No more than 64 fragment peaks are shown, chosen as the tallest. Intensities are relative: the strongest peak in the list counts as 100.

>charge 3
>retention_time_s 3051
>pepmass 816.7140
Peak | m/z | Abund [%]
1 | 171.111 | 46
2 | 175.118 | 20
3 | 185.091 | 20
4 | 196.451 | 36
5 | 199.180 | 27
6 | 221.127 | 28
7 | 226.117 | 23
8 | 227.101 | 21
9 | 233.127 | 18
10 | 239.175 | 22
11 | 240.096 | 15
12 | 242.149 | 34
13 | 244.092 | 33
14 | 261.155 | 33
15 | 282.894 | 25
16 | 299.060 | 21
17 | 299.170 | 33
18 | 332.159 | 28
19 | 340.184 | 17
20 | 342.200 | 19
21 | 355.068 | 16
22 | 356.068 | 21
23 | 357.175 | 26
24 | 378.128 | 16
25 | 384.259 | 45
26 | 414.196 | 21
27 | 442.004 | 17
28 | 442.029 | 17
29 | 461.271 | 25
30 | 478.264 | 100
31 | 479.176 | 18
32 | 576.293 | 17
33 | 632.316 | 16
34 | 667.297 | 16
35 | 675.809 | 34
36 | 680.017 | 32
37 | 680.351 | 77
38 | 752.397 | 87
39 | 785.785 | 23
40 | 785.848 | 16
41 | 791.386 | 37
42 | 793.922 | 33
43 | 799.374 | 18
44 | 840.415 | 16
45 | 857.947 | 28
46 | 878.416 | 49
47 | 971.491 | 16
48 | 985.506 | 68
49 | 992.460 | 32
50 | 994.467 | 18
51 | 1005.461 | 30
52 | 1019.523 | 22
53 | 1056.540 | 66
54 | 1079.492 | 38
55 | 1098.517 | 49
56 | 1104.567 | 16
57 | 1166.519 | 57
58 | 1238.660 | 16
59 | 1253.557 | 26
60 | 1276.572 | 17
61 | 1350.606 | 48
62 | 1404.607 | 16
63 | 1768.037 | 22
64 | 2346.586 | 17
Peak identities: y2 +NK = 261.155, y4 +SL = 461.271, y5 +D = 576.293, y7 +SQ = 791.386, y8 +S = 878.416, y9 +N = 992.460, y10 +S = 1079.492, y11 +S = 1166.519, y12 +S = 1253.557, y13 +P = 1350.606, y13^2 = 675.809, b2 +GL = 171.111, b3 +A = 242.149, b4 +G = 299.170, b9 = 840.415, b12 +GSN = 1098.517, y13-NH3^2 = 667.297, int LQD = 357.175, int GLQD = 414.196
Interpretation: GLAGLQDGQGSNPSSSNSSQDSLNK [0.99]
Chemical formula: C96H158N32O43
Intensity explained: 33%
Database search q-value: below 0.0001
Order not shown by the fragments: G1-L2, L5-Q9, G10-N12, S19-Q20, S22-L23, N24-K25

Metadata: Taxon: Sparus aurata. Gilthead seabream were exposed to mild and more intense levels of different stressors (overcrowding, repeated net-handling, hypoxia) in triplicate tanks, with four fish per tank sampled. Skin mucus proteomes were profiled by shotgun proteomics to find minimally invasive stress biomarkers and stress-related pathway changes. Experimental condition: material: skin mucus; treatment: hypoxia. The protease used was trypsin. Spectra from Q Exactive.